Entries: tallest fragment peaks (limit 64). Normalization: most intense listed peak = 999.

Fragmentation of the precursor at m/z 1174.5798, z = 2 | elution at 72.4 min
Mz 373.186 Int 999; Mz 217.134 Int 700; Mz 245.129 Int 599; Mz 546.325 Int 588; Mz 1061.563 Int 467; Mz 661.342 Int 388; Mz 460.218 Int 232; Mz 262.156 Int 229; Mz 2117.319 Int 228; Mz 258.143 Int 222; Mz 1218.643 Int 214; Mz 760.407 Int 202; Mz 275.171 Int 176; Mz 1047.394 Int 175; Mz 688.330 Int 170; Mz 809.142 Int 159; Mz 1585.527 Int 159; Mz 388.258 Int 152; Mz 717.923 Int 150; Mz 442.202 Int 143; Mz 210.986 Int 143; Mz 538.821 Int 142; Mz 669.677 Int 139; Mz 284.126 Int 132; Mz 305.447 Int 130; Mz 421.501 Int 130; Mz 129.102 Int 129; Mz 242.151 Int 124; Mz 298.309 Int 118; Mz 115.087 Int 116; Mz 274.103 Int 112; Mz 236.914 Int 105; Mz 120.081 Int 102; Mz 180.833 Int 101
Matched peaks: imm F at 120.081 | y1-18 at 129.102 | y2-17 at 258.143 | int(DSA) at 274.103 | y2 at 275.171 | b3 at 284.126 | int(PFQ) at 373.186 | y3 at 388.258 | int(PFQS) at 460.218 | y5 at 546.325 | y6 at 661.342 | int(PFQSLD) at 688.330 | y7 at 760.407 | y10 at 1061.563
Sequence: ADPFQSLDQEGVGMLVDSAIQK (90%)
Mods: none
Formula: C101H162N26O36S
Monoisotopic mass: 2347.1366 Da
Precursor error: +3.6 ppm
Protein: Pyruvate, phosphate dikinase (ppdK, S6A7V9)
Location: 819-840
Neutral mass: 2347.145 Da
Stretches of unproven order: A1-P3, F4-V12, G13-L15, S18-A19, Q21-K22

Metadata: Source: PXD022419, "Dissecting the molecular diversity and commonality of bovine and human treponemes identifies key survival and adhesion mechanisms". Sample details: organism: Treponema pedis; material: cell pellet. For digestion, trypsin was used. Spectrometer: Q Exactive.